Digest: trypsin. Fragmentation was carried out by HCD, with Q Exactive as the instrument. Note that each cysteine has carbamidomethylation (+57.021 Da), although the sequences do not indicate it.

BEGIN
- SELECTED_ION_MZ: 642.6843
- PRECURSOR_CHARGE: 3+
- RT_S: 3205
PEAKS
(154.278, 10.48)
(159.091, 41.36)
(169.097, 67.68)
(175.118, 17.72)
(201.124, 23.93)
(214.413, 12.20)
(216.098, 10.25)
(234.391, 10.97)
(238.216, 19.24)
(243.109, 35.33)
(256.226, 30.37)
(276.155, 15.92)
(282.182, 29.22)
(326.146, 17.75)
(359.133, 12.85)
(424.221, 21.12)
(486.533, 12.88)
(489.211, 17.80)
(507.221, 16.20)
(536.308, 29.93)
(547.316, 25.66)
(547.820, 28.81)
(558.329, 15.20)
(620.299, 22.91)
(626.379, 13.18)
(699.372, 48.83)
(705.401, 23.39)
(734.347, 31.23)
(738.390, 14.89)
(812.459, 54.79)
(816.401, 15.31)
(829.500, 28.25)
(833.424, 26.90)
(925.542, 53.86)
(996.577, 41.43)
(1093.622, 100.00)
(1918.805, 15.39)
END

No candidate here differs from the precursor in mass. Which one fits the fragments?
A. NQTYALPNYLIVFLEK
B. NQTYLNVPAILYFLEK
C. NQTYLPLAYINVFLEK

Option B.

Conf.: very high
Fragment ions:
y2 276.155
y4 536.308
y5 699.372
y6 812.459
y7 925.542
y8 996.577
y9 1093.622
y9²⁺ 547.316
b2 243.109
b4 507.221
b5 620.299
b6 734.347
b7 833.424
b3-H2O 326.146
b4-H2O 489.211
b7-NH3 816.401
internal PA 169.097
internal PAI 282.182
internal LYF 424.221
internal PAILY 558.329
internal PAILYF 705.401
y9²⁺+i 547.820